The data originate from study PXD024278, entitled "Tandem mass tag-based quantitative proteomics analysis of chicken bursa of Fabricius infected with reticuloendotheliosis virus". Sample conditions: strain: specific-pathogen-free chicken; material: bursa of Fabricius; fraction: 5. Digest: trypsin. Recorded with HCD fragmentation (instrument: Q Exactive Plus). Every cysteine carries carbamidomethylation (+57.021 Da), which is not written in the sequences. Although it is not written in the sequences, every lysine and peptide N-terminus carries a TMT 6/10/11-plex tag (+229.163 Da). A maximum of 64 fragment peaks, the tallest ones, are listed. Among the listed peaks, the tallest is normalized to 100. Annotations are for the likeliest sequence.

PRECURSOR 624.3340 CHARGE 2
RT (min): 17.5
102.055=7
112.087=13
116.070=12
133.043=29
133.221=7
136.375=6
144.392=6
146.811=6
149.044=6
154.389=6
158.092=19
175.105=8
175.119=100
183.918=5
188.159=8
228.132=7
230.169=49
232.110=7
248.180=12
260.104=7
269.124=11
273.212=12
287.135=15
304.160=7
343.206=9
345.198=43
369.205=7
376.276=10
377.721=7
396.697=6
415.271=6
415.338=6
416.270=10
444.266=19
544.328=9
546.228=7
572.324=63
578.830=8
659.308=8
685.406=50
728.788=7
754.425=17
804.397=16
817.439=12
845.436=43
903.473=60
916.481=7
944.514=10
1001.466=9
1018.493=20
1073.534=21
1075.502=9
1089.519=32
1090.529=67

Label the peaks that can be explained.
175.119 is y1, 304.160 is y2, 804.397 is y6, 903.473 is y7, 345.198 is b1, 444.266 is b2, 572.324 is b3, 685.406 is b4, 845.436 is b5, 944.514 is b6, 1073.534 is b7, 158.092 is y1-NH3, 287.135 is y2-NH3, 546.228 is y4-NH3, 659.308 is y5-NH3, 416.270 is a2, 544.328 is a3, 817.439 is a5, 228.132 is int VQ, 232.110 is int CV-CO, 260.104 is int CV, 102.055 is Imm-E, 112.087 is Imm-R-NH3, 133.043 is Imm-C(cam), 230.169 is intact tag

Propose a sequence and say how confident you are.
DVQLCVER 99%

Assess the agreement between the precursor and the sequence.
The m/z should be 624.3344 in theory, so the error is -0.7 ppm.

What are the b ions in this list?
b1, b2, b3, b4, b5, b6 and b7.

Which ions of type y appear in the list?
y1, y2, y6 and y7.

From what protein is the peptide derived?
Acylamino-acid-releasing enzyme (APEH, A0A8V1A3L3), residues 572 to 579 (not unique: other genes encoding it, 1).